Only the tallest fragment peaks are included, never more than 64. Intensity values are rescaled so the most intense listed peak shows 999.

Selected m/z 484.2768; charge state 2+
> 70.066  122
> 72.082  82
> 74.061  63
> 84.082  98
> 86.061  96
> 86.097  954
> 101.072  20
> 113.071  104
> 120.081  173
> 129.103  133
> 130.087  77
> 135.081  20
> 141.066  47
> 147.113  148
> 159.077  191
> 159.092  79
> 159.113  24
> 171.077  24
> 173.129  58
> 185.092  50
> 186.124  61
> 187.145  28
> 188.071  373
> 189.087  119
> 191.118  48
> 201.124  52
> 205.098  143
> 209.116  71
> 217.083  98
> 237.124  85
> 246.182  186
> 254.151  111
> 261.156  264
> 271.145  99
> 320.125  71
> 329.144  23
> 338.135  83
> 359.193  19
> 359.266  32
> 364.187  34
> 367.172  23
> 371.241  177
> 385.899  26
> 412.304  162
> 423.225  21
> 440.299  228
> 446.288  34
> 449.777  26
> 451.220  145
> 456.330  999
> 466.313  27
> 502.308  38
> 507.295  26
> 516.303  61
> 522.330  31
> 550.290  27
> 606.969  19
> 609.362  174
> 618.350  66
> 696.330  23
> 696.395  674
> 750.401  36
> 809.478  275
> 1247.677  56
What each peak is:
imm. V	72.082
imm. T	74.061
imm. K-NH3	84.082
imm. L/I	86.097
y1-H2O	129.103
y1-NH3	130.087
b2-H2O	141.066
y1	147.113
b2	159.077
y2	246.182
b3-H2O	254.151
int. SSY-H2O	320.125
int. SSY	338.135
b4	359.193
y3	359.266
int. SYI	364.187
int. LSSY	451.220
y4	522.330
y5	609.362
y6	696.395
y7	809.478
Best match: GTLSSYIVK
Estimated confidence: very strong, 99%
Modified residues: none
Molecular formula: C44H74N10O14
Error: +0.5 ppm
Matched intensity: 46%
Cleavages seen: 7 of 8
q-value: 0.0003
Neutral mass: 966.539 Da

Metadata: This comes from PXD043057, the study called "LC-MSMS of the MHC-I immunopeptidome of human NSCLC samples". Sample origin: Homo sapiens. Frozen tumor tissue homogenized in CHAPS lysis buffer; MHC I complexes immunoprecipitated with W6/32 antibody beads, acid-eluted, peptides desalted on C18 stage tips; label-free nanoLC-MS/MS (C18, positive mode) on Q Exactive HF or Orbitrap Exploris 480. Conditions of this sample: material: lung tumor tissue; clinical group: non-small cell lung carcinoma; extract: MHC class I immunoprecipitation (W6/32), eluted peptides. Data were acquired on peptides that had not been treated with a protease.